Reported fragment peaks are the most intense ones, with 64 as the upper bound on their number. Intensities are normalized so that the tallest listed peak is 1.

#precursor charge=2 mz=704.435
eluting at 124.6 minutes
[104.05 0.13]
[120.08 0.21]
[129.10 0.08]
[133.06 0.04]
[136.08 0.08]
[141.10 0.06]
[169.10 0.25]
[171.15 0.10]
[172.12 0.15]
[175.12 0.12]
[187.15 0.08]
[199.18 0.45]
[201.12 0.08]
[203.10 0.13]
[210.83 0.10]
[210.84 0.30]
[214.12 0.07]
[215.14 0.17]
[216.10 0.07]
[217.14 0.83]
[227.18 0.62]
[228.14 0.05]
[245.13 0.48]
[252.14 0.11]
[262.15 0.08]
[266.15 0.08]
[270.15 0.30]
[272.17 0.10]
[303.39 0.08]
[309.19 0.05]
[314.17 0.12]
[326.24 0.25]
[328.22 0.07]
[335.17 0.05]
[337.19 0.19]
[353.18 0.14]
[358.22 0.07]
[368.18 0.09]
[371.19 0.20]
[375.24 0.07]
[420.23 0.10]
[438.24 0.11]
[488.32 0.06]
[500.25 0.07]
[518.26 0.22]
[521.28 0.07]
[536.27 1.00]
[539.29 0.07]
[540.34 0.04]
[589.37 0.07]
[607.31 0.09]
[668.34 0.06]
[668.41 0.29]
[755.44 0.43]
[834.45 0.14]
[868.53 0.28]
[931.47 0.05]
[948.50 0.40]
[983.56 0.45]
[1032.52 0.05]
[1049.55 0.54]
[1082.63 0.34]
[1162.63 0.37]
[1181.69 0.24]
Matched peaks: 175.12: y1 +R, 272.17: y2 +P, 668.41: y6, 755.44: y7 +S, 868.53: y8 +I, 983.56: y9 +D, 1082.63: y10 +V, 1181.69: y11 +V, 227.18: b2 +LI, 326.24: b3 +V, 540.34: b5 +VD, 199.18: a2, 314.17: VVD internal
Top hit: LIVVDISPISVPR
Match probability: 99%
Not ruled out: none close
Formula: C65H114N16O18; Calculated monoisotopic mass: 1406.8497 Da; Backbone bonds with an ion: 8 of 12; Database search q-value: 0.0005; Observed mass: 1406.855 Da
Further peaks fit a co-eluting peptide: MLLTNMNTLLSR, 2+, precursor 703.88. Ions: 245.13: b2, 262.15: y2, 358.22: b3, 375.24: y3, 488.32: y4, 589.37: y5, 834.45: y7, 948.50: y8, 1032.52: b9, 1049.55: y9, 1162.63: y10

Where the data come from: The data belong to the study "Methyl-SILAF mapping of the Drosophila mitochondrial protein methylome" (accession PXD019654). Sample species: Drosophila melanogaster. Enzyme: trypsin. Fragment ions were generated by HCD.